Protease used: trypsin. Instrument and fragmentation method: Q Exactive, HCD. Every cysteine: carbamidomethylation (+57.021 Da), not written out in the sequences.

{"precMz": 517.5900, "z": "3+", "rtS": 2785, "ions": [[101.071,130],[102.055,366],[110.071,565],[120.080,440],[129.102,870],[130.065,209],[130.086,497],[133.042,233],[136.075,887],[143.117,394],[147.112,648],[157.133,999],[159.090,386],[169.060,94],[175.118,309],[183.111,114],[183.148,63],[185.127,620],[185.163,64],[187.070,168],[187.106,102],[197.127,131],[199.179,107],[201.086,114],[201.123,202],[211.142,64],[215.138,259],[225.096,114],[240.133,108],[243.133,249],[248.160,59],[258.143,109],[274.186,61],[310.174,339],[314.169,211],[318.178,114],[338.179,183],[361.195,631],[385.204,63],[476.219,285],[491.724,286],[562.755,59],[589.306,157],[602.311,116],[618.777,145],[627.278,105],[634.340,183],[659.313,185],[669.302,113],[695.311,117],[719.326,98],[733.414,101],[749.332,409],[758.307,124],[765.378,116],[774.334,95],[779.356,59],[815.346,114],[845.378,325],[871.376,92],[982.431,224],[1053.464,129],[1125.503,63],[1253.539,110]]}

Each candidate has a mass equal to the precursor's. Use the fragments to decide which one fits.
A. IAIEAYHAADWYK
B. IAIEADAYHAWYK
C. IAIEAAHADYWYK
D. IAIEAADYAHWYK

C = IAIEAAHADYWYK.

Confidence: 90%
Peak identities: {"a2": 157.133, "imm. Y": 136.075, "y1-H2O": 129.102, "y1": 147.112, "b2": 185.127, "imm. H": 110.071, "y1-NH3": 130.086, "imm. W": 159.090, "imm. E": 102.055, "y2": 310.174, "y6": 845.378, "y7^2": 491.724, "int. IE-CO": 215.138, "int. IE": 243.133, "y7": 982.431, "int. AIE": 314.169, "y4": 659.313, "int. AD": 187.070, "y8": 1053.464, "int. EA": 201.086, "y10": 1253.539, "y10^2": 627.278, "y12^2": 719.326, "y5": 774.334, "int. AIEA": 385.204, "y9^2": 562.755}